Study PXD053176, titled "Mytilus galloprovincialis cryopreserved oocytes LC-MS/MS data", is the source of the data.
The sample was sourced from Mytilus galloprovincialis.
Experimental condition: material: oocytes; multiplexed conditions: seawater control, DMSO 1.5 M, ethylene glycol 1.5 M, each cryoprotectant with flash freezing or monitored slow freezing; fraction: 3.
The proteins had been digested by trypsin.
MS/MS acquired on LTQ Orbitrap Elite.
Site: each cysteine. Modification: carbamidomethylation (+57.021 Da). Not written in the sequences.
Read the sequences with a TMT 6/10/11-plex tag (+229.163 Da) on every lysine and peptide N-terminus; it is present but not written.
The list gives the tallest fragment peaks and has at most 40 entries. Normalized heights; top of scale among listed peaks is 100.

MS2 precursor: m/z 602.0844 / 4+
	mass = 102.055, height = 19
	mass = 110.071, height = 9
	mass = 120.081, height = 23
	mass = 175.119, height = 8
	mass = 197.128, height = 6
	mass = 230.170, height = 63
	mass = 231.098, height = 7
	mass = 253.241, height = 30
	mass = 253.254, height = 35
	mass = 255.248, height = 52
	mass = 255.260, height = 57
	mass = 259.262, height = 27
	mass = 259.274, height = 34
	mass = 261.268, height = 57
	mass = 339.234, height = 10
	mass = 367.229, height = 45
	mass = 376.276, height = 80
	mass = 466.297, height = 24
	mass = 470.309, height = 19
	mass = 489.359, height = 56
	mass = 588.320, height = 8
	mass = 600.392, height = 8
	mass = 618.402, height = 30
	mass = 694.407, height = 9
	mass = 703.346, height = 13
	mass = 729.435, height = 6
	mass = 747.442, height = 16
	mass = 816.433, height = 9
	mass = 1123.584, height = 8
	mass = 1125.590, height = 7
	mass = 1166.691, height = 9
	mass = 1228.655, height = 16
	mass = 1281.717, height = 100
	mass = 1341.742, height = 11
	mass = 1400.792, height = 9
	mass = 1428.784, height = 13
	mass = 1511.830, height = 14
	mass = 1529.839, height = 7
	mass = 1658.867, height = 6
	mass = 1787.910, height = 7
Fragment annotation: y1 +K 376.276, y2 +L 489.359, y3 +E 618.402, y4 +E 747.442, b1 +H 367.229, b2 +V 466.297, b4 +LD 694.407, b6 +KD 1166.691, b7 +D 1281.717, b8 +F 1428.784, b9 +T 1529.839, b10 +E 1658.867, b11 +E 1787.910, y3-H2O 600.392, y4-H2O 729.435, b9-H2O 1511.830, a1 339.234, a8 1400.792, internal TE 231.098, internal DKD 588.320, internal DKDD 703.346, imm E 102.055, imm H 110.071, imm F 120.081, whole tag 230.170
Top hit: HVLDKDDFTEEELK - 99%
PTMs: only the fixed ones; Formula: C99[13C]12H176N21[15N]3O34; Precursor error: -0.4 ppm; Explained intensity: 61%; Cleavages seen: 11 of 13; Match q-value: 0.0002; Organism: Mytilus galloprovincialis; Neutral mass: 2404.308 Da; Order not shown by the fragments: L3-D4, K5-D6